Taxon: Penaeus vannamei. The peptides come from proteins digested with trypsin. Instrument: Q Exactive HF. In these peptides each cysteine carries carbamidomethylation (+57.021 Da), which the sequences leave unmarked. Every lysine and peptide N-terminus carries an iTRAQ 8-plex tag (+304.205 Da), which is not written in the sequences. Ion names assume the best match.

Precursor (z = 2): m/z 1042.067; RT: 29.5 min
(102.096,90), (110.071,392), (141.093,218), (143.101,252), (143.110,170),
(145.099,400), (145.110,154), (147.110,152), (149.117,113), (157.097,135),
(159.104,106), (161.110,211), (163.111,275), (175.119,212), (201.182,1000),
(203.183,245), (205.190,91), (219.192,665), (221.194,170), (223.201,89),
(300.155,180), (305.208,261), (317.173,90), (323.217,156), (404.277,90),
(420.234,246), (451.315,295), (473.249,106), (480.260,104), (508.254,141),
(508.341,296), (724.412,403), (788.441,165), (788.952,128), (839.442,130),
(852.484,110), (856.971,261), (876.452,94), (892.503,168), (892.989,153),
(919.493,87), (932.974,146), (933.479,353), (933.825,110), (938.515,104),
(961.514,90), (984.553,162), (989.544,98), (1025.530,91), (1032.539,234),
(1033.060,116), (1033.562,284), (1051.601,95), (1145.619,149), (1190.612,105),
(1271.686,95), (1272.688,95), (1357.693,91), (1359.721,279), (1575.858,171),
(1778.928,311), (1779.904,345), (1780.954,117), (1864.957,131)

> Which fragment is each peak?
451.315 y(1) +K; 508.341 y(2) +G; 724.412 y(4) +SE; 839.442 y(5) +D; 938.515 y(6) +V; 1051.601 y(7) +I; 1271.686 y(9) +GY; 420.234 b(1) +D; 1032.539 b(7); 1145.619 b(8) +I; 1359.721 b(10) +VD; 1575.858 y(12)-NH3; 1033.060 parent-H2O^2; 1033.562 parent-NH3^2; 110.071 H immonium; 1272.688 y(9) M+1

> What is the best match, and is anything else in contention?
DAIAHGYIVDSEGK (prob. 99%)

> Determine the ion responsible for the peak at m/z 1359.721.
The ion observed at m/z 1359.721 is b(10). It represents the first 10 residues (DAIAHGYIVD), charge 1+.

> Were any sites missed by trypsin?
No missed sites.